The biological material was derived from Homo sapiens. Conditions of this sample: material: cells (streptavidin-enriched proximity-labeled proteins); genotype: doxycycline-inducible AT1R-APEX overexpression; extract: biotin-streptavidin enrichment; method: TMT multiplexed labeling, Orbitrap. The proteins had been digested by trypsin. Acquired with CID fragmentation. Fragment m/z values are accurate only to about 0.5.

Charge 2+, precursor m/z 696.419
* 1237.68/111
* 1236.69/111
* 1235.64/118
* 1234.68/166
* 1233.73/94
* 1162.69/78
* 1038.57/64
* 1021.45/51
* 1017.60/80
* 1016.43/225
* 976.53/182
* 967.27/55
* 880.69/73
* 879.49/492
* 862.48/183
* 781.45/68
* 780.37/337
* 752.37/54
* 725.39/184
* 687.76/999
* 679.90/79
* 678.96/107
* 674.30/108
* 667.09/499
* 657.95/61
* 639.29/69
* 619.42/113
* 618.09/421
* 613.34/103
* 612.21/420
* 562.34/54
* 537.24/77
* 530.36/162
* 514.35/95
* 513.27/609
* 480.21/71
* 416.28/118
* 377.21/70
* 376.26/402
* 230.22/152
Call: [TMT6plex]-WNHLVHK[TMT6plex] (confidence 99%)
Elemental formula: C60[13C]8H104N16[15N]2O13 | Bond coverage: 6 of 6 | Protein: Acyl-CoA 6-desaturase (FADS2, O95864) | Observed mass: 1390.823 Da
Ion assignments: y1 at 376.26, y1 isotope at 377.21, b1 at 416.28, y2 at 513.27, y2 isotope at 514.35, b2 at 530.36, y3 at 612.21, y3 isotope at 613.34, a3 at 639.29, precursor-H2O^2 at 687.76, y4 at 725.39, a4 at 752.37, b4 at 780.37, b4 isotope at 781.45, y5 at 862.48, b5 at 879.49, b5 isotope at 880.69, y6 at 976.53, b6 at 1016.43, b6 isotope at 1017.60